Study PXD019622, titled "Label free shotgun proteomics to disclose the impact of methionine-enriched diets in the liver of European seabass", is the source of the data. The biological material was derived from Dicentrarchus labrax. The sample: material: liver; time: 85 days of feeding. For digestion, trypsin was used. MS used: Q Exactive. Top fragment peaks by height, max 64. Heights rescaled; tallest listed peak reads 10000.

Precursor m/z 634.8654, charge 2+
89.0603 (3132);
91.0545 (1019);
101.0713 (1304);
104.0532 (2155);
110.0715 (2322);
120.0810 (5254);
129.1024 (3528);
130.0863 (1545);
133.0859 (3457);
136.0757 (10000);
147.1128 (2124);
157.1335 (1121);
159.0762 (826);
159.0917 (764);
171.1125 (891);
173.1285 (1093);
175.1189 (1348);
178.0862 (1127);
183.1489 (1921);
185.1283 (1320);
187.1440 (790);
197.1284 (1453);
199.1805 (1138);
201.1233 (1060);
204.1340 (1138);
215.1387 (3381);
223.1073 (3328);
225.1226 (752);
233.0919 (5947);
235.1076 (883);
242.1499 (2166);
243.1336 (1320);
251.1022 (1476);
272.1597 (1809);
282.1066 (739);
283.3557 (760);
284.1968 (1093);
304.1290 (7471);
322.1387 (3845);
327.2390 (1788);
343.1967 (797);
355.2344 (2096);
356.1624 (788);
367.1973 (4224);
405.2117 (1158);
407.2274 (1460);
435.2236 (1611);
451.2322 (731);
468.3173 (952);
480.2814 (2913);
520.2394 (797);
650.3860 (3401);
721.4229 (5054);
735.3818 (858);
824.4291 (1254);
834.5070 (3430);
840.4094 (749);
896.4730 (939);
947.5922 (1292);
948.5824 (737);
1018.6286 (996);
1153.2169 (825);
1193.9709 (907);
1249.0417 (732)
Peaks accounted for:
147.1128	y1 +K
204.1340	y2 +G
367.1973	y3 +Y
480.2814	y4 +I
650.3860	y6 +GI
721.4229	y7 +A
834.5070	y8 +I
947.5922	y9 +L
1018.6286	y10 +A
251.1022	b2 +YS
322.1387	b3 +A
435.2236	b4 +L
129.1024	y1-H2O
130.0863	y1-NH3
233.0919	b2-H2O
304.1290	b3-H2O
223.1073	a2
407.2274	a4
157.1335	internal AL-CO
159.0762	internal SA
171.1125	internal GI
185.1283	internal AL
242.1499	internal IAG
272.1597	internal SAL
284.1968	internal GII
355.2344	internal LIAG
136.0757	imm. Y
Candidates:
1. YSALIAGIIYGK: firm, 99%
Mods: none
Elemental formula: C61H97N13O16
Calculated monoisotopic mass: 1267.7176 Da
Explained intensity: 60%
Bond coverage: 9 of 11
Observed mass: 1267.716 Da